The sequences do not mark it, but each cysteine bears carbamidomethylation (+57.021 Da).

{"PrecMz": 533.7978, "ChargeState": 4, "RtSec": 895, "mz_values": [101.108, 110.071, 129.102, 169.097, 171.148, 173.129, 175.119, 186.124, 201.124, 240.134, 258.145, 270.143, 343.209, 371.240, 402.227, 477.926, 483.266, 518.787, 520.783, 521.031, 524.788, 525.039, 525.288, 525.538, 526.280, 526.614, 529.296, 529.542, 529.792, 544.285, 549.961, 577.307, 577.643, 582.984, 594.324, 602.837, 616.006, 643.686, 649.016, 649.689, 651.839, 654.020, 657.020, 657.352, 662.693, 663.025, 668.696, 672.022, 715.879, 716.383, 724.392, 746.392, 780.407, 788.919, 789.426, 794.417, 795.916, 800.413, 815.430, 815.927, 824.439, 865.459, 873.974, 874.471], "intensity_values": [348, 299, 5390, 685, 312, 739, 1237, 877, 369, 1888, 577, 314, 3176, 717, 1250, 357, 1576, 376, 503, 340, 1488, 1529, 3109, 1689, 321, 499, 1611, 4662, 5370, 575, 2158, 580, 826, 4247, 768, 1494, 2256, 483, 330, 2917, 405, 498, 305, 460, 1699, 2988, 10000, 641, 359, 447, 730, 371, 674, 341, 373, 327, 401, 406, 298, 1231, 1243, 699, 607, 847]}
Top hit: KGTVVAEKDRPHEGTRPVR
Certainty: 99%
Modifications: none; Formula: C90H154N32O28; Theoretical neutral mass: 2131.1610 Da; Explained intensity: 70%; Bonds covered: 11 of 18; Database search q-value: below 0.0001; Taxon: Homo sapiens
Fragment annotation:
- 101.108: a1
- 110.071: H immonium
- 169.097: b2-17
- 173.129: internal-TV-28
- 175.119: y1
- 186.124: b2
- 201.124: internal-TV
- 240.134: internal-EK-18
- 258.145: internal-EK
- 270.143: b3-17
- 343.209: y6(2+)
- 371.240: y3
- 402.227: y10(3+)
- 524.788: y9(2+)
- 526.280: y13(3+)
- 526.614: y13(3+) iso1
- 529.296: precursor-18(4+)
- 529.542: precursor-17(4+)
- 529.792: precursor-17(4+) iso1
- 549.961: y14(3+)
- 582.984: y15(3+)
- 594.324: y10-17(2+)
- 602.837: y10(2+)
- 616.006: y16(3+)
- 649.689: y17(3+)
- 651.839: y11-17(2+)
- 668.696: y18(3+)
- 715.879: b13-17(2+)
- 716.383: b13-17(2+) iso1
- 724.392: b13(2+)
- 780.407: y13-17(2+)
- 788.919: y13(2+)
- 789.426: y13(2+) iso1
- 794.417: b15-18(2+)
- 815.430: y14-18(2+)
- 815.927: y14-17(2+)
- 824.439: y14(2+)
- 865.459: y15-17(2+)
- 873.974: y15(2+)
- 874.471: y15(2+) iso1

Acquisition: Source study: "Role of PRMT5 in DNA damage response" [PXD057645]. The biological material was derived from Homo sapiens. Sample conditions: treatment: untreated. Proteins were digested with trypsin. The fragmentation method was HCD, and the measurements were made on Orbitrap Exploris 240.